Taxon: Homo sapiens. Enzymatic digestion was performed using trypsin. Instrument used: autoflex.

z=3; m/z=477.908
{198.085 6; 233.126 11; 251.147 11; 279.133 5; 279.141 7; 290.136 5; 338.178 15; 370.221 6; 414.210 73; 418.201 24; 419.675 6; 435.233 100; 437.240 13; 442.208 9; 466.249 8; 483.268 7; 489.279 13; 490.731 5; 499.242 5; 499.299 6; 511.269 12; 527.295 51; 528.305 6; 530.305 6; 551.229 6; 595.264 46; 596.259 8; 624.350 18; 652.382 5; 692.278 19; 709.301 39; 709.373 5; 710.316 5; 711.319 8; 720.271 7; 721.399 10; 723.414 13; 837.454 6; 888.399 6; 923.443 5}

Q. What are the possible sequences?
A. YLHIPVNC[+57.0215]PYR - almost certain

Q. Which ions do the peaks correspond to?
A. 435.23 [y3], 414.21 [b3], 527.30 [b4], 595.26 [y4], 709.30 [y5], 418.20 [y3-NH3], 692.28 [y5-NH3], 624.35 [b5], 338.18 [y2], 723.41 [b6], 251.15 [int(LH)], 837.45 [b7], 888.40 [y7-NH3], 499.30 [a4], 499.24 [b8++], 490.73 [b8-NH3++]

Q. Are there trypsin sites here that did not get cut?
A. Missed cleavages: none.

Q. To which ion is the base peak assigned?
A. The signal at m/z 435.233 corresponds to y3, namely the last 3 residues (PYR), charge 1+.

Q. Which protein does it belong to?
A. Catalase (CAT, P04040), residues 370 to 380.